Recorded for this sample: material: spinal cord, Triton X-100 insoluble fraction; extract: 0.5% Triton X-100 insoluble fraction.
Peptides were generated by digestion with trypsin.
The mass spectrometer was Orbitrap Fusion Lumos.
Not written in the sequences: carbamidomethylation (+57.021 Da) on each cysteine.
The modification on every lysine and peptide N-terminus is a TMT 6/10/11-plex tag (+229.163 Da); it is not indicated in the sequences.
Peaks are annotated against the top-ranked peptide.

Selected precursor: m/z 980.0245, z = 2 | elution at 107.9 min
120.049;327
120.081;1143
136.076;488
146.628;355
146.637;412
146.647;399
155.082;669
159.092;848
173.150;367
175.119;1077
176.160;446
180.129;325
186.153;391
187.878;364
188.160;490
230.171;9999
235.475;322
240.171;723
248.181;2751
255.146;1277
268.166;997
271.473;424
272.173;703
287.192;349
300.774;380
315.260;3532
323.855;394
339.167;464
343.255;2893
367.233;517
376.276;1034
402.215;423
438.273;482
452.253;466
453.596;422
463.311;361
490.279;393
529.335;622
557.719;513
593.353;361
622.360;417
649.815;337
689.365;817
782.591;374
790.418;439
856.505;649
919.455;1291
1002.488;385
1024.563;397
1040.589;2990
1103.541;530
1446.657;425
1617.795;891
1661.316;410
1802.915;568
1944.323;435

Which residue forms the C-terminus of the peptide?
Arginine (R).

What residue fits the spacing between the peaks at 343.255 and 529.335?
Peak-to-peak difference 186.080; matches tryptophan (W), residue mass 186.079.

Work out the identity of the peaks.
Imm-F 120.08
Imm-W 159.09
y1 175.12
tag ion 230.17
y2-NH3 255.15
PGI internal 268.17
y2 272.17
a1 315.26
PSPG internal 339.17
b1 343.26
PGIV internal 367.23
y3-NH3 402.22
PGIVA internal 438.27
PSPGI internal 452.25
y4 490.28
b2 529.34
b3 689.37
b4 790.42
y8 856.51
b5 919.46
y10 1040.59
b7 1103.54

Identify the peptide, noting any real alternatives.
IWCTEPSPGIVAFPR
P(correct): 99%

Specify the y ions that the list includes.
y1, y2, y4, y8 and y10.